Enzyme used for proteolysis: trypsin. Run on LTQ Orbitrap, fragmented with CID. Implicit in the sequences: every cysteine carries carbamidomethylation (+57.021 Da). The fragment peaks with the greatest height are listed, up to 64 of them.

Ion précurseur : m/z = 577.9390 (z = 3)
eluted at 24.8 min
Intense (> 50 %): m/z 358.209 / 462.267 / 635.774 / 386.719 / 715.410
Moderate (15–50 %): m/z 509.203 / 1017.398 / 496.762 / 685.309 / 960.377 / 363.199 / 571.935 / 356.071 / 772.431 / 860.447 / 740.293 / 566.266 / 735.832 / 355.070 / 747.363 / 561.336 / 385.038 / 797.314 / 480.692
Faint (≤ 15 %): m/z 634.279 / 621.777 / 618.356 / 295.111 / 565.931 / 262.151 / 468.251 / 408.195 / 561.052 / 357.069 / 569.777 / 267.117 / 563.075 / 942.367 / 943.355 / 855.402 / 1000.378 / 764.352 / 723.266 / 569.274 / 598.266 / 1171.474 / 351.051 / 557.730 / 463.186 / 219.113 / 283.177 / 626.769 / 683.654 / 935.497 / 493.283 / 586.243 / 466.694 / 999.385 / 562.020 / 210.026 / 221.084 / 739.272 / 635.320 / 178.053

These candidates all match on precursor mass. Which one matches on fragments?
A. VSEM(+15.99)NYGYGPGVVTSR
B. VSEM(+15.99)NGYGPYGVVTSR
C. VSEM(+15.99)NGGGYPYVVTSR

Result: A, VSEM(+15.99)NYGYGPGVVTSR. Matches among the b and y ions: 19 for A, 11 for B and 7 for C.

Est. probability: 0.99
Assignments: 262.151 = y2 | 358.209 = y7²⁺ | 363.199 = y3 | 386.719 = y8²⁺ | 462.267 = y4 | 463.186 = b4 | 468.251 = y9²⁺ | 496.762 = y10²⁺ | 561.336 = y5 | 569.777 = y11-NH3²⁺ | 571.935 = parent-H2O³⁺ | 618.356 = y6 | 635.320 = y12²⁺ | 715.410 = y7 | 723.266 = b6-NH3 | 740.293 = b6 | 764.352 = y14-H2O²⁺ | 772.431 = y8 | 797.314 = b7 | 935.497 = y9 | 942.367 = b8-H2O | 943.355 = b8-NH3 | 960.377 = b8 | 999.385 = b9-H2O | 1000.378 = b9-NH3 | 1017.398 = b9 | 1171.474 = b11